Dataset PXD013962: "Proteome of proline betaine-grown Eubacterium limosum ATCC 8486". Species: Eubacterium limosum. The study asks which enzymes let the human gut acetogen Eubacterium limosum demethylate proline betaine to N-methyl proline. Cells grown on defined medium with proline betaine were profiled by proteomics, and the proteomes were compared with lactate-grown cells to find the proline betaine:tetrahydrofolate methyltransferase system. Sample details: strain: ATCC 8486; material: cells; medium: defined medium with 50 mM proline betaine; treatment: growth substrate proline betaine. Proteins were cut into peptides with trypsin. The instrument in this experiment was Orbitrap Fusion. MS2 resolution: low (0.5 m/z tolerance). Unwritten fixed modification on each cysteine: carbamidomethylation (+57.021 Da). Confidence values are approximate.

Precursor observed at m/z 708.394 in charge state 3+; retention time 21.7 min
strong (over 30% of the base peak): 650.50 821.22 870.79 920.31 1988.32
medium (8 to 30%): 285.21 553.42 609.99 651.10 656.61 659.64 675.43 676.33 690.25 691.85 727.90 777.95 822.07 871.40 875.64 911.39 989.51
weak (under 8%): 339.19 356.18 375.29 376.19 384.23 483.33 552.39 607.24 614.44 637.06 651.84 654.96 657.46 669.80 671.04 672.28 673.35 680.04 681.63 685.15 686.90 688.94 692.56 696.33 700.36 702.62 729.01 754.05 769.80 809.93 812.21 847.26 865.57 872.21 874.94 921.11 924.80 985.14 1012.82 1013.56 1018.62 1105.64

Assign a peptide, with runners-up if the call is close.
VGQVVSVHVIPRPHQDVEK
Assignment confidence: 0.99

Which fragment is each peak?
y3 +VEK (375.29), y9 (1105.64), y9²⁺ (553.42), y10²⁺ +I (609.99), y11²⁺ +V (659.64), y12²⁺ +H (727.90), y14²⁺ +SV (821.22), y15²⁺ +V (870.79), y16²⁺ +V (920.31), y17³⁺ +Q (656.61), y18²⁺ +G (1012.82), y18³⁺ (675.43), b3 +VGQ (285.21), b4 +V (384.23), b5 +V (483.33), b10 (1018.62), b13²⁺ +PRP (685.15), b16²⁺ +HQD (874.94), b17²⁺ +V (924.80), b18²⁺ +E (989.51), b6-H2O (552.39), a4 (356.18), y11-H2O²⁺ or y17-H2O³⁺ (650.50), y16-H2O²⁺ or y16-NH3²⁺ (911.39), p-H2O³⁺ (702.62)

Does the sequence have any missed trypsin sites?
None were missed.

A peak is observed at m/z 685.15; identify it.
m/z 685.15 is due to b13²⁺, that is, the first 13 residues (VGQVVSVHVIPRP), charge 2+.

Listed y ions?
y3, y9, y10, y11, y12, y14, y15, y16, y17 and y18.

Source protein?
Ethanolamine utilization protein EutM (pduA, A0A0U3FC86), residues 68 to 86.